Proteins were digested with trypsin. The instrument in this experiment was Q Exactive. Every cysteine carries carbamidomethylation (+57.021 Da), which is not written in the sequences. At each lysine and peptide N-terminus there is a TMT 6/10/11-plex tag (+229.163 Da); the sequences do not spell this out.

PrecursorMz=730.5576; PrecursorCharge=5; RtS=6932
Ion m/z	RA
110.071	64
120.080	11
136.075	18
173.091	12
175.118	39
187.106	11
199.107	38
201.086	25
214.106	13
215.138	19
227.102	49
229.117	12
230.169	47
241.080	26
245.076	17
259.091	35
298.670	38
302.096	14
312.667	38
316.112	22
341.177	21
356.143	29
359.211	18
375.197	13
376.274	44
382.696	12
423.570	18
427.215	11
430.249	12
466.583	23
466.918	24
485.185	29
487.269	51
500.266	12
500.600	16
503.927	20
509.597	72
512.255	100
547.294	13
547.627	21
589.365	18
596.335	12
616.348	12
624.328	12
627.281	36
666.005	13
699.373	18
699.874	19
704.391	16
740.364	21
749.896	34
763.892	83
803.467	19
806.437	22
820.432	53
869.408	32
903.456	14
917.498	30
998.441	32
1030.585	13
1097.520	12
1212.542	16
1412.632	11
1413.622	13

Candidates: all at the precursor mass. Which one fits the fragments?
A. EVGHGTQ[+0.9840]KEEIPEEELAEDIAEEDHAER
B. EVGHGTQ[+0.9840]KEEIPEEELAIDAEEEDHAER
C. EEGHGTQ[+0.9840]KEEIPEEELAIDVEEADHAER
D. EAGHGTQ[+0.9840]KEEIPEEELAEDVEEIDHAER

D, i.e. EAGHGTQ[+0.9840]KEEIPEEELAEDVEEIDHAER. Matching b and y ions: 6 for A, 6 for B, 6 for C and 23 for D.

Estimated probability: 0.95
Labelled peaks: 175.118 = y1, 375.197 = y3, 512.255 = y4, 627.281 = y5, 740.364 = y6, 869.408 = y7, 998.441 = y8, 1097.520 = y9, 1212.542 = y10, 1412.632 = y12, 359.211 = b1, 430.249 = b2, 487.269 = b3, 624.328 = b4, 312.667 = b4++, 341.177 = b5++, 423.570 = b8+++, 699.373 = b9++, 466.583 = b9+++, 763.892 = b10++, 509.597 = b10+++, 820.432 = b11++, 547.294 = b11+++, 382.696 = b6-H2O++, 596.335 = a4, 173.091 = internal AE-CO, 199.107 = internal PE-CO, 201.086 = internal AE, 227.102 = internal PE, 229.117 = internal VE, 241.080 = internal EE-H2O, 245.076 = internal ED, 259.091 = internal EE, 316.112 = internal AED, 356.143 = internal PEE, 485.185 = internal PEEE, 616.348 = internal Q[+0.9840]KE, 110.071 = Imm-H, 230.169 = cleaved tag, 466.918 = b9+++ isotope, 547.627 = b11+++ isotope, 699.874 = b9++ isotope